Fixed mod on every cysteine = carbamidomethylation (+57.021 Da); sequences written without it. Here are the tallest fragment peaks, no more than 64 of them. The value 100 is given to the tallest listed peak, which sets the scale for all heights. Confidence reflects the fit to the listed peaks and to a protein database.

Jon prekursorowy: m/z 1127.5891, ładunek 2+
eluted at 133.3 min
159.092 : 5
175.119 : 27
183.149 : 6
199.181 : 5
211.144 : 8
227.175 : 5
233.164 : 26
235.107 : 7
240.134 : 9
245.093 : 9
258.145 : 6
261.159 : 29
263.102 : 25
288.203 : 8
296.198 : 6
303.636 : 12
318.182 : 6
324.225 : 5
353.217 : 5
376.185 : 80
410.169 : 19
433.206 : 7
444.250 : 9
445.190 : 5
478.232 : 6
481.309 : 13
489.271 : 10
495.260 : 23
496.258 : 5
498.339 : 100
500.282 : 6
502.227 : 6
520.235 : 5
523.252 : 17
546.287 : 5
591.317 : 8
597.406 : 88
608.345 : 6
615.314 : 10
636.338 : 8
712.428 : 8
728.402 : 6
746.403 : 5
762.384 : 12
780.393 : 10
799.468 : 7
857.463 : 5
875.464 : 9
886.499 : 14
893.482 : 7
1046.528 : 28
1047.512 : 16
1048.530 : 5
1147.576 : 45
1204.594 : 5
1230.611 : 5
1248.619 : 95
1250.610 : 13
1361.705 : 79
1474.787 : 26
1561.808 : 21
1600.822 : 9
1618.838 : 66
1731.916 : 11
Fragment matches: y1 +R 175.119, y2 +L 288.203, y4 +PL 498.339, y5 +V 597.406, y6 +D 712.428, y7 +S 799.468, y8 +S 886.499, y9 +C 1046.528, y10 +T 1147.576, y11 +T 1248.619, y12 +L 1361.705, y13 +L 1474.787, y14 +S 1561.808, y15 +G 1618.838, y16 +L 1731.916, b2 +LF 261.159, b3 +D 376.185, b4 +F 523.252, b5 +L 636.338, b7 +GS 780.393, b8 +L 893.482, y4-NH3 481.309, y11-H2O 1230.611, y15-H2O 1600.822, y16-H2O^2+ 857.463, b7-H2O 762.384, b8-H2O 875.464, a2 233.164, a4 495.260, a5 608.345, internal PL-CO 183.149, internal LL-CO 199.181, internal PL 211.144, internal LL 227.175, internal FD-CO 235.107, internal LGS-H2O 240.134, internal LGS 258.145, internal FD 263.102, internal FLG 318.182, internal PLL 324.225, internal FDF 410.169, internal DFLG 433.206
Potential peptides:
  LFDFLGSLLTTCSSDVPLLR, 99%
Chemical formula: C102H164N24O31S; Intensity explained: 86%; Bonds covered: 17 of 19; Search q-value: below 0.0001; Protein: E3 ubiquitin-protein ligase HERC2 (HERC2, O95714)

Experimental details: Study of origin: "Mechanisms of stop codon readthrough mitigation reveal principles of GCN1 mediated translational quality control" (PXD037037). Organisms in this study: Caenorhabditis elegans and Homo sapiens. The peptides result from digestion with trypsin. Setup: Q Exactive HF, HCD.